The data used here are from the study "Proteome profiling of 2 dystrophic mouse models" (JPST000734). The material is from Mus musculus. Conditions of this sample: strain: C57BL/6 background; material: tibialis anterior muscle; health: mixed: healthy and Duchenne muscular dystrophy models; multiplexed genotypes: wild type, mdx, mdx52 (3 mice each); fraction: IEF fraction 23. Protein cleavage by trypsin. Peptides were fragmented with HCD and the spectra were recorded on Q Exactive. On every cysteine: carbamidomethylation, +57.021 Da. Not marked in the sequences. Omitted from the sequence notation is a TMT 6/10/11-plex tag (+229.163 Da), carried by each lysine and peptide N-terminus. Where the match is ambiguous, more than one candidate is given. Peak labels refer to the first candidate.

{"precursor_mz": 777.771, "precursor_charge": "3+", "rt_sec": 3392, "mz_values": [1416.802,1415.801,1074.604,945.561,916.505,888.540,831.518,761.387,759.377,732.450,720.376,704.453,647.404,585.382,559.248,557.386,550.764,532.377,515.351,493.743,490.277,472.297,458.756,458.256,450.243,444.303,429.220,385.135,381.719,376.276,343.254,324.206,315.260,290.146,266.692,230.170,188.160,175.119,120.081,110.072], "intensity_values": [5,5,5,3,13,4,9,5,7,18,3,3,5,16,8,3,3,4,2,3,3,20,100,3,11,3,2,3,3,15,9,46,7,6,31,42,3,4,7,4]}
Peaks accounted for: 376.28 y1, 532.38 y2, 266.69 y2 2+, 647.40 y3, 324.21 y3 2+, 381.72 y4 2+, 916.51 y6, 458.76 y6 2+, 343.25 b1, 472.30 b2, 585.38 b3, 732.45 b4, 831.52 b5, 888.54 b6, 945.56 b7, 1074.60 b8, 1415.80 b11, 515.35 y2-NH3, 450.24 y6-NH3 2+, 315.26 a1, 444.30 a2, 557.39 a3, 704.45 a4, 385.14 internal-DPGD, 120.08 immonium F, 230.17 tag ion, 1416.80 b11 isotope
Rank 1: IELFVGGELIDPGDDRK, very strong
Chemical formula: C99[13C]8H173N23[15N]2O32
Calculated monoisotopic mass: 2330.2888 Da
Explained intensity: 87%
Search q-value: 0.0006
From protein: Ubiquitin carboxyl-terminal hydrolase 9X (Usp9x, P70398)
Position in protein: 932-948
Taxon: Mus musculus
Observed mass: 2330.291 Da
Stretches of unproven order: L9-D11, P12-G13